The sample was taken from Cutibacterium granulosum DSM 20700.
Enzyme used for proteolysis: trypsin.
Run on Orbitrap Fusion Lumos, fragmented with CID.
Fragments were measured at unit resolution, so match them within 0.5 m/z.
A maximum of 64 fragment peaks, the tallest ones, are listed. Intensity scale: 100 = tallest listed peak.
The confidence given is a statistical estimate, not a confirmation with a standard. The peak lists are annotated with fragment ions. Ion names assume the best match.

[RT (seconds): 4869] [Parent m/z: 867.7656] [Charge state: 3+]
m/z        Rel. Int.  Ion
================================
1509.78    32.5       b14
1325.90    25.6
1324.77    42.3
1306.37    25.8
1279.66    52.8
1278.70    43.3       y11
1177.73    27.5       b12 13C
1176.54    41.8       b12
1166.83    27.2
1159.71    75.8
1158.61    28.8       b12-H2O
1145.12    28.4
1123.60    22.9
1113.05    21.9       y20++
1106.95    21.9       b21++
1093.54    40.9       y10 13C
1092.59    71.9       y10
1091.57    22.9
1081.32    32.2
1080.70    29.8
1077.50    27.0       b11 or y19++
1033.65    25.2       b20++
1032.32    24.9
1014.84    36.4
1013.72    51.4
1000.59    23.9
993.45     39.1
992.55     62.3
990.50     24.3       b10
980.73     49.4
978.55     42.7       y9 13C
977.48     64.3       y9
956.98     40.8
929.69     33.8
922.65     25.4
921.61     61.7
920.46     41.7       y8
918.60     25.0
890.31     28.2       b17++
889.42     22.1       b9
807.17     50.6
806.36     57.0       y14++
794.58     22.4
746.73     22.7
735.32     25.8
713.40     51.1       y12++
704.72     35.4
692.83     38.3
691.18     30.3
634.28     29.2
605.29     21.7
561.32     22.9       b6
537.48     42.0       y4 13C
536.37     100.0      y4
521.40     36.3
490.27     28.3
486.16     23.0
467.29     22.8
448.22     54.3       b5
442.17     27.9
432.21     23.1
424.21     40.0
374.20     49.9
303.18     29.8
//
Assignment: AYAAAIEQATSVFWN(deam)GPMGVFEIK
Confidence: 0.95
Also possible: -
Modifications: deamidation on N15; Calculated mass: 2600.2621 Da; Mass error: +4.9 ppm; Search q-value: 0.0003; Taxon: Cutibacterium granulosum; Residues whose order the peaks leave open: A1-A4, E7-A9, S11-V12, M18-V20, E22-K24